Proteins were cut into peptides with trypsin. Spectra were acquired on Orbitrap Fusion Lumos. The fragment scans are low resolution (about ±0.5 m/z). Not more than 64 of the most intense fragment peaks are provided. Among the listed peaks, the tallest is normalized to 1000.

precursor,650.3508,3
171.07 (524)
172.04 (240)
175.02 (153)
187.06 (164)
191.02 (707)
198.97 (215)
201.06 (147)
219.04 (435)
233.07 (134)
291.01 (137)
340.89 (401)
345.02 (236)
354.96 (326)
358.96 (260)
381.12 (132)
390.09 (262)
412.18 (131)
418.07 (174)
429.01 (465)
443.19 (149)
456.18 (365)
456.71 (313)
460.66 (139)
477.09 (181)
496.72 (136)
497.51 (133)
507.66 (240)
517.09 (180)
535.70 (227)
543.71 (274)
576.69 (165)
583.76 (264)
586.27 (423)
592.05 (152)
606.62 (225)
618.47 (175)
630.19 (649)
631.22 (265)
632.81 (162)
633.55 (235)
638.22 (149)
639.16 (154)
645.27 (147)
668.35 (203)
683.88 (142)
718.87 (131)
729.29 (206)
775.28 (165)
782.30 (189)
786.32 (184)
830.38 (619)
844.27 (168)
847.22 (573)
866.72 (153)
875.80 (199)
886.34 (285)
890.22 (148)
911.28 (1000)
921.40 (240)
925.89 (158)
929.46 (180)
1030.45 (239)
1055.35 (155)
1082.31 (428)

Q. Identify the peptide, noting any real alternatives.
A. VVSDKM(+15.99)DKTVTVLVENR
P(correct): 0.99

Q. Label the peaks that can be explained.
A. [(630.19, "y5"), (830.38, "y7"), (171.07, "a2"), (340.89, "b9³⁺"), (631.22, "y5 isotope"), (1030.45, "y9"), (198.97, "b2"), (729.29, "y6"), (875.80, "y15²⁺"), (517.09, "y4"), (929.46, "y8"), (418.07, "y3"), (775.28, "y13²⁺"), (925.89, "y16²⁺"), (175.02, "y1"), (460.66, "b8²⁺")]

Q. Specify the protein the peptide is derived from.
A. Small ribosomal subunit protein uS17 (rpsQ, Q0K628), residues 19 to 35.

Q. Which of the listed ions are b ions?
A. b2, b8 and b9.